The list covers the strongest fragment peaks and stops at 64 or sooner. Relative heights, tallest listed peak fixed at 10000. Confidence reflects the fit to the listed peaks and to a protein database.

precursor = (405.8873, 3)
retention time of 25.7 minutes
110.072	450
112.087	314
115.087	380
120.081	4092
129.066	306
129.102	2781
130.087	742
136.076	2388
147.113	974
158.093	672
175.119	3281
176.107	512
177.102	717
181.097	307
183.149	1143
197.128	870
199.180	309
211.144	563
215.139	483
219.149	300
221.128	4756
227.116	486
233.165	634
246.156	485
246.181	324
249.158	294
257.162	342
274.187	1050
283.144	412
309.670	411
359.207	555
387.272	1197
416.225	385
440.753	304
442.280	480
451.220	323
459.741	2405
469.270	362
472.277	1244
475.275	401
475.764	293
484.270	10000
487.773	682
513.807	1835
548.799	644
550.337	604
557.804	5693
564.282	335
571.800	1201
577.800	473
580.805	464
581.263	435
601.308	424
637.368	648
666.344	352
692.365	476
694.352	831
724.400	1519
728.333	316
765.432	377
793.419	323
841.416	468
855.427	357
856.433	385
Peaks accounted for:
ion	m/z
y1+	175.119
y2+	274.187
y3+	387.272
y4+	550.337
y5+	637.368
y6+	724.400
y7++	440.753
y8++	484.270
y9++	557.804
y1-NH3+	158.093
y2-NH3+	257.162
y9-H2O++	548.799
a2+	221.128
internal-SSYL	451.220
imm R-NH3	112.087
imm F	120.081
imm Y	136.076
First choice: TFSRSSYLVR
Certainty: 0.99
Elemental formula: C54H86N16O16
Theoretical neutral mass: 1214.6408 Da
Explained intensity: 56%
Order not shown by the fragments: none

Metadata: Acquired with HCD fragmentation. No biological sample was used; the peptides were synthesised.